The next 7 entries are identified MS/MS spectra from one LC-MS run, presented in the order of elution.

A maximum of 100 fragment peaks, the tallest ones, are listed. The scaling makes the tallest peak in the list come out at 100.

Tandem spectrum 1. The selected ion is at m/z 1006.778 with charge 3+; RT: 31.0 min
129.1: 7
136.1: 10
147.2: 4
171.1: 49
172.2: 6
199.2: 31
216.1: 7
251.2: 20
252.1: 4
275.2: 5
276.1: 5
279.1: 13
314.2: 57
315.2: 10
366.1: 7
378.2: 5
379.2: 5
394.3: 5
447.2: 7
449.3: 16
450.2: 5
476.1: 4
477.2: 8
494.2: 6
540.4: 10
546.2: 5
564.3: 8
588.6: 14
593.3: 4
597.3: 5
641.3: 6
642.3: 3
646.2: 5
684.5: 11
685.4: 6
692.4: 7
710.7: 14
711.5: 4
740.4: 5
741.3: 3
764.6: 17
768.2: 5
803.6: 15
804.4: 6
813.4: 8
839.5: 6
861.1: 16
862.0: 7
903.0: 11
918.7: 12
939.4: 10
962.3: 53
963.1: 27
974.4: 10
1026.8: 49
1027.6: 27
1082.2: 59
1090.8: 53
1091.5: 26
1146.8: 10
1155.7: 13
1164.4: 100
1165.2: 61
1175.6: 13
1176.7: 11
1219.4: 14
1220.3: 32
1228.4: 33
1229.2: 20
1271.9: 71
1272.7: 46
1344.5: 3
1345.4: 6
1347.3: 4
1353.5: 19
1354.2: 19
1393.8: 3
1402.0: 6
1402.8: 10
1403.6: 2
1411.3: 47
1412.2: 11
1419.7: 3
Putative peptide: VVDYSQFQESDDADEDYGRDSGPPAKK
Estimated probability: 99%
Explained intensity: 53%; Protein: Nuclear ubiquitous casein and cyclin-dependent kinase substrate 1 (Nucks1, Q80XU3)
Assignments: 129.1 y1-H2O; 136.1 immonium Y; 147.2 y1; 171.1 a2; 199.2 b2; 275.2 y2; 314.2 b3; 449.3 a4; 477.2 b4; 540.4 y5; 546.2 b5-H2O; 564.3 b5; 588.6 y11^2; 597.3 y6; 684.5 y7; 685.4 y7 isotope; 692.4 b6; 710.7 y13^2; 768.2 y14^2; 803.6 y15^2; 839.5 b7; 861.1 y16^2; 918.7 y17^2; 939.4 a8; 962.3 y18^2; 1026.8 y19^2; 1090.8 y20^2; 1164.4 y21^2; 1175.6 y11; 1176.7 y11 isotope; 1228.4 y22^2; 1271.9 y23^2; 1353.5 y24^2; 1419.7 y13

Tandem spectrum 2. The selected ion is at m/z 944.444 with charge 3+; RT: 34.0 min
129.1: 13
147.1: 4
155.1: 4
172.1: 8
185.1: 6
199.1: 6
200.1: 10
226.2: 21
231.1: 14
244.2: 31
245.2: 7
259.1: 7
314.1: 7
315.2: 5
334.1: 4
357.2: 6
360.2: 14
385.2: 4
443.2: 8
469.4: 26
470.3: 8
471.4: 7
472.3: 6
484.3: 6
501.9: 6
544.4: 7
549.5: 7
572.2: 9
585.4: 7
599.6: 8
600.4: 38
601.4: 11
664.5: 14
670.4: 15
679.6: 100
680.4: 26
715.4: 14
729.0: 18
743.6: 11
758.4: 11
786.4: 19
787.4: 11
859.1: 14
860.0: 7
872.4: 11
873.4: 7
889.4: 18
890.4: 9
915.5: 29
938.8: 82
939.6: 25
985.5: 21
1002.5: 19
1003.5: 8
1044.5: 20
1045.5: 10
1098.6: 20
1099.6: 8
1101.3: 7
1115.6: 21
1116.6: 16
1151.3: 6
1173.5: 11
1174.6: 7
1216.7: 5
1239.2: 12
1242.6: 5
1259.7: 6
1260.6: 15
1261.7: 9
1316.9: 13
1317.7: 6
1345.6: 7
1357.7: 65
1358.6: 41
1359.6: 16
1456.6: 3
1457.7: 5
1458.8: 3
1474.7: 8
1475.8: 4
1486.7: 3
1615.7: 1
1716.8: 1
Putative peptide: QADSETKEIITEEPSEEEADMPKPK
Estimated probability: 99%
Explained intensity: 75%; Protein: Nucleolar RNA helicase 2 (Ddx21, Q9JIK5)
Assignments: 129.1 y1-H2O; 147.1 y1; 172.1 a2; 200.1 b2; 226.2 y2-H2O; 244.2 y2; 385.2 b4-NH3; 469.4 y4; 470.3 y4 isotope; 501.9 b9^2; 600.4 y5; 601.4 y5 isotope; 664.5 b12-H2O^2; 670.4 y12-H2O^2; 679.6 y12^2; 715.4 y6; 729.0 b13-H2O^2; 786.4 y7; 787.4 y7 isotope; 859.1 y15^2; 872.4 b8-NH3; 873.4 b8-NH3 isotope; 889.4 b8; 890.4 b8 isotope; 915.5 y8; 938.8 p-H2O^3; 985.5 b9-NH3; 1002.5 b9; 1003.5 b9 isotope; 1044.5 y9; 1045.5 y9 isotope; 1098.6 b10-NH3; 1099.6 b10-NH3 isotope; 1115.6 b10; 1151.3 y20^2; 1173.5 y10; 1174.6 y10 isotope; 1216.7 b11; 1242.6 y11-H2O; 1260.6 y11; 1261.7 y11 isotope; 1316.9 y23^2; 1345.6 b12; 1357.7 y12; 1358.6 y12 isotope; 1456.6 b13-H2O; 1457.7 b13-NH3; 1458.8 b13-NH3 isotope; 1474.7 b13; 1475.8 b13 isotope; 1486.7 y13; 1615.7 y14; 1716.8 y15

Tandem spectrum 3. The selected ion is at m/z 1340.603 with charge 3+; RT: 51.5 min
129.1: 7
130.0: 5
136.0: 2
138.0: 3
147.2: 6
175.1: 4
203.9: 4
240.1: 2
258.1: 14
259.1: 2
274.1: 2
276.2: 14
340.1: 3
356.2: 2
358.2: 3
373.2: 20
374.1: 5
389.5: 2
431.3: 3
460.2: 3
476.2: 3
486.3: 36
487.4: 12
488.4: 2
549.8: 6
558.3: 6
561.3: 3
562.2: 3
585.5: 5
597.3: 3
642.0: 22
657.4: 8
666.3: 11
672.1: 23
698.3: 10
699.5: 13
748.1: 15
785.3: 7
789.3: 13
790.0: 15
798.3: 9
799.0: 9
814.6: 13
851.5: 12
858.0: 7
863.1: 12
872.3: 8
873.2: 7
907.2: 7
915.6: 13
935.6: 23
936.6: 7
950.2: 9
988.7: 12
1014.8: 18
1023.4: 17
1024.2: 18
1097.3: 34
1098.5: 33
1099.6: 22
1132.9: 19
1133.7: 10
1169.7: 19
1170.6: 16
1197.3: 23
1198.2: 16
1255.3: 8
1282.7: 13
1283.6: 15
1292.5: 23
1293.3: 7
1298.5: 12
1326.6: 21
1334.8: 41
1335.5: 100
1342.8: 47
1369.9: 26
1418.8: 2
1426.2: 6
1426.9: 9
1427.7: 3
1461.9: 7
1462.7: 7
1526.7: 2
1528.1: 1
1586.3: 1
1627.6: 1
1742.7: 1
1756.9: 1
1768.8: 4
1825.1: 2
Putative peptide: RTDSTHSSNESEYTFSSEFAETEDIAPRTEEPIEK
Estimated probability: 99%
Explained intensity: 53%; Protein: Unconventional myosin-Va (Myo5a, Q99104)
Assignments: 136.0 immonium Y; 147.2 y1; 240.1 b2-H2O; 258.1 b2; 276.2 y2; 356.2 b3-NH3; 373.2 b3; 374.1 b3 isotope; 460.2 b4; 486.3 y4; 487.4 y4 isotope; 549.8 y9^2; 558.3 b10^2; 561.3 b5; 585.5 y10^2; 597.3 y5-H2O; 642.0 y11^2; 666.3 b12^2; 698.3 b6; 699.5 y12^2; 748.1 b13^2; 785.3 b7; 798.3 b14^2 or b21^3; 814.6 y14^2; 872.3 b8; 915.6 b16^2; 950.2 b17-H2O^2; 1014.8 b18-H2O^2 or b18-NH3^2; 1023.4 b18^2; 1097.3 b19^2; 1098.5 y9; 1099.6 y9 isotope; 1132.9 b20^2; 1169.7 y10; 1170.6 y10 isotope; 1197.3 b21^2; 1282.7 y11; 1334.8 p-H2O^3; 1369.9 b24^2; 1426.2 b25^2; 1461.9 b26^2; 1526.7 y13; 1742.7 b15; 1756.9 y15

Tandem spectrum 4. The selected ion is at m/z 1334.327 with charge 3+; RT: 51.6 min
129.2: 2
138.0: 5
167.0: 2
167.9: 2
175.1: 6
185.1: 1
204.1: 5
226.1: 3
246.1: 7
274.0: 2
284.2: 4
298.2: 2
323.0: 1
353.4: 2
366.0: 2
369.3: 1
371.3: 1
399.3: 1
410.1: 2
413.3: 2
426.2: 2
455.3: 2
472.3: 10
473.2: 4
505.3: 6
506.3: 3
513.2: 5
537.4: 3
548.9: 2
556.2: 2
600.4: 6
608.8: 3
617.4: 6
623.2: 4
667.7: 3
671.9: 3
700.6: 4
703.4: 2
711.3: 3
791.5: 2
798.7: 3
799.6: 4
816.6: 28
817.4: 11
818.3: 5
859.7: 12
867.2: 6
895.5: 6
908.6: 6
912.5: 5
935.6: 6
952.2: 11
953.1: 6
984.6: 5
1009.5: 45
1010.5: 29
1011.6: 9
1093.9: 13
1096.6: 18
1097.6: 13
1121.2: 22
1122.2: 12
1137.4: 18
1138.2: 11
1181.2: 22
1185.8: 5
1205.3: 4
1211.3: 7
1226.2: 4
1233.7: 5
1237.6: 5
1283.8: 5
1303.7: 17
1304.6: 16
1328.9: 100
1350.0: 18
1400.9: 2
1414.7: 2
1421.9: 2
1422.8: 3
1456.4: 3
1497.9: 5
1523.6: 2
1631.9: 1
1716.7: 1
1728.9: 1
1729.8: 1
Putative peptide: TSASDLSRGEGLEPQAESPSVLGTPISTHSPPSQQPEAR
Estimated probability: 99%
Explained intensity: 45%; Protein: Rho GTPase-activating protein 21 (Arhgap21, Q6DFV3)
Assignments: 175.1 y1; 246.1 y2; 455.3 y4-NH3; 472.3 y4; 473.2 y4 isotope; 505.3 y9^2; 600.4 y5; 617.4 y11^2; 816.6 y15^2; 908.6 b18^2; 912.5 y8; 952.2 y18^2; 1009.5 y9; 1010.5 y9 isotope; 1093.9 y21^2; 1096.6 y10; 1097.6 y10 isotope; 1137.4 y22^2; 1185.8 b24^2; 1233.7 y11; 1303.7 b13; 1304.6 b13 isotope; 1350.0 y26^2; 1631.9 y15; 1728.9 b17; 1729.8 b17 isotope

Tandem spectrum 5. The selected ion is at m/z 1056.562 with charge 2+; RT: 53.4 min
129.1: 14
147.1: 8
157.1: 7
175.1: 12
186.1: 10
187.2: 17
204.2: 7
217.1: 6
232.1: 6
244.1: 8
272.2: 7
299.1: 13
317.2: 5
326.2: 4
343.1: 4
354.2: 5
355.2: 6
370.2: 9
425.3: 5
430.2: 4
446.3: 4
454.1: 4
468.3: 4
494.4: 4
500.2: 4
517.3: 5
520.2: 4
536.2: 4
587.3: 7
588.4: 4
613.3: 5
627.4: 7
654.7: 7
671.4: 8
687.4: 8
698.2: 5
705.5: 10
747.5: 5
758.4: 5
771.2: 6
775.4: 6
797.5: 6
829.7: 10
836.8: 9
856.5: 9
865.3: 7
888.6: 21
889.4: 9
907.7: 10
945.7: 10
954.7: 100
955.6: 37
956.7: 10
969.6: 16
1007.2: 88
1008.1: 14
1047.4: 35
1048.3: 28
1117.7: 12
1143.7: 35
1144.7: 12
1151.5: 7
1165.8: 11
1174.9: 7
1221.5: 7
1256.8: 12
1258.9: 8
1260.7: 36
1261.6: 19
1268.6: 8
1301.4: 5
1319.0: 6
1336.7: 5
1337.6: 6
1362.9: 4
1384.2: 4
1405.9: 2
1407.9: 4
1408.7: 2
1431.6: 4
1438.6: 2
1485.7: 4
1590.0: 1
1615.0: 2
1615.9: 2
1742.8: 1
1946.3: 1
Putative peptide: NAIAKENDIPLEVSTAELGK
Estimated probability: 99%
Explained intensity: 29%; Protein: FYVE, RhoGEF and PH domain-containing protein 4 (Fgd4, Q91ZT5)
Assignments: 129.1 y1-H2O; 147.1 y1; 186.1 b2; 187.2 y2-NH3; 204.2 y2; 299.1 b3; 317.2 y3; 370.2 b4; 446.3 y4; 500.2 y5-NH3; 517.3 y5; 627.4 b6; 687.4 y7-H2O; 705.5 y7; 856.5 b8; 907.7 y17^2; 969.6 b9; 1047.4 p-H2O^2; 1143.7 y11; 1144.7 y11 isotope; 1256.8 y12; 1407.9 b13; 1485.7 y14; 1615.0 y15; 1615.9 y15 isotope

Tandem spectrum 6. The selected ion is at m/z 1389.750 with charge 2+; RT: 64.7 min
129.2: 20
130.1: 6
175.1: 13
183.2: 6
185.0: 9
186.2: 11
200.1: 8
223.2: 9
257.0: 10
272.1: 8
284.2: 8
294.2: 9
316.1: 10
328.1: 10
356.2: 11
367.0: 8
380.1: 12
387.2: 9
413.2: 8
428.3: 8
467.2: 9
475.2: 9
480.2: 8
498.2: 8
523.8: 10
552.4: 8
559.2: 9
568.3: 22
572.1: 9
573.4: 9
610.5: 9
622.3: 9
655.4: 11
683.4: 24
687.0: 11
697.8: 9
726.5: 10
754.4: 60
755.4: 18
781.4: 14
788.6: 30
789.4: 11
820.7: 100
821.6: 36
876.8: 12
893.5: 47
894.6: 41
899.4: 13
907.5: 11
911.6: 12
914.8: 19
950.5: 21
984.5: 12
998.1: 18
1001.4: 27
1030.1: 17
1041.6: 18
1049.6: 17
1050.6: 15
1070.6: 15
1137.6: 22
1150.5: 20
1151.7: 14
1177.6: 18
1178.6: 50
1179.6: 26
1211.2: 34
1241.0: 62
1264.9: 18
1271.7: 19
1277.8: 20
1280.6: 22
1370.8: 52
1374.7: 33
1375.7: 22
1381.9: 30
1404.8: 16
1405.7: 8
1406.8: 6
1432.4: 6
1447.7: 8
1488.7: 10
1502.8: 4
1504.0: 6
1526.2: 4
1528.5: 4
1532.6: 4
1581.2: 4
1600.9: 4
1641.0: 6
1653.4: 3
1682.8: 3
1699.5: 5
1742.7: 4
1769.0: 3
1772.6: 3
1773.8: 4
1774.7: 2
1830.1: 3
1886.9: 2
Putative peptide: KAVQGGAAAPVVGAVQPVPGMPPMPQAPR
Estimated probability: 99%
Explained intensity: 35%; Protein: U1 small nuclear ribonucleoprotein A (Snrpa, Q62189)
Assignments: 175.1 y1; 183.2 b2-NH3; 200.1 b2; 272.1 y2; 467.2 b5-NH3; 568.3 y5; 655.4 a8; 683.4 b8; 726.5 a9; 754.4 b9; 755.4 b9 isotope; 893.5 y8; 950.5 b11; 1049.6 b12; 1177.6 b14; 1178.6 y11; 1179.6 y11 isotope; 1241.0 y26^2; 1277.8 y12; 1374.7 y13; 1375.7 y13 isotope; 1404.8 b16; 1405.7 b16 isotope; 1502.8 y14; 1600.9 b18

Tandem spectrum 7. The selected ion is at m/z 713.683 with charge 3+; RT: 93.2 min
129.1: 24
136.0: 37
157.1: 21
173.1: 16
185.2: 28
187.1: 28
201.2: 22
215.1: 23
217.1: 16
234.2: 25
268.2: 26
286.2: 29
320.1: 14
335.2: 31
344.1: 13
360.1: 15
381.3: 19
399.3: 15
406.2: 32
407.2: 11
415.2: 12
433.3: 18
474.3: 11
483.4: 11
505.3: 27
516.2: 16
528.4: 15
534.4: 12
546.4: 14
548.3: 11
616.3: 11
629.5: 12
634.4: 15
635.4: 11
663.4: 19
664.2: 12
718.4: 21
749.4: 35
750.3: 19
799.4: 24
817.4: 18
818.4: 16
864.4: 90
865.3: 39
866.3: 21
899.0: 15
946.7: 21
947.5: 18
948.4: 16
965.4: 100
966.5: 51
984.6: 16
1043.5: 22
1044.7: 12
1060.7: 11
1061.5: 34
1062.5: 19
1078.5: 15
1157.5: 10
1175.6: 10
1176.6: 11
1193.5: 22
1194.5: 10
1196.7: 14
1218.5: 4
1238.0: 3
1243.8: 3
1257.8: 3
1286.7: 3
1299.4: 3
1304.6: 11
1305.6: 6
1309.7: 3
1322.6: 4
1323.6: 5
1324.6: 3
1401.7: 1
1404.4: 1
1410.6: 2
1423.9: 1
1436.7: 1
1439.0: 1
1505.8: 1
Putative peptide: LATLFGDVEDLTDDEVATSK
Estimated probability: 99%
Explained intensity: 65%; Protein: Protein MCM10 homolog (Mcm10, Q0VBD2)
Assignments: 129.1 y1-H2O; 157.1 a2; 185.2 b2; 217.1 y2-NH3; 234.2 y2; 268.2 b3-H2O; 286.2 b3; 335.2 y3; 381.3 b4-H2O; 399.3 b4; 406.2 y4; 407.2 y4 isotope; 483.4 y9^2; 505.3 y5; 528.4 b5-H2O; 546.4 b5; 629.5 b12-H2O^2; 634.4 y6; 718.4 b7; 749.4 y7; 750.3 y7 isotope; 799.4 b8-H2O; 817.4 b8; 864.4 y8; 865.3 y8 isotope; 965.4 y9; 966.5 y9 isotope; 1043.5 b10-H2O; 1044.7 b10-H2O isotope; 1061.5 b10; 1062.5 b10 isotope; 1078.5 y10; 1175.6 y11-H2O; 1193.5 y11; 1194.5 y11 isotope; 1257.8 b12-H2O; 1304.6 y12-H2O; 1322.6 y12; 1505.8 b14

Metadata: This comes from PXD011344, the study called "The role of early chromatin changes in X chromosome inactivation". Biological source: Mus musculus. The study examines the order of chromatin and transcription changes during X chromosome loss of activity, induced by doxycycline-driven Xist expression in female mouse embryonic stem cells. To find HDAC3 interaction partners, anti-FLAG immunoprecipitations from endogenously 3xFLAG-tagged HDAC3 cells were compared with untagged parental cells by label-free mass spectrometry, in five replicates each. The protein sample was treated with trypsin for digestion. Which instrument and fragmentation? Orbitrap Fusion and HCD. Expect fragment mass errors of up to 0.5 m/z.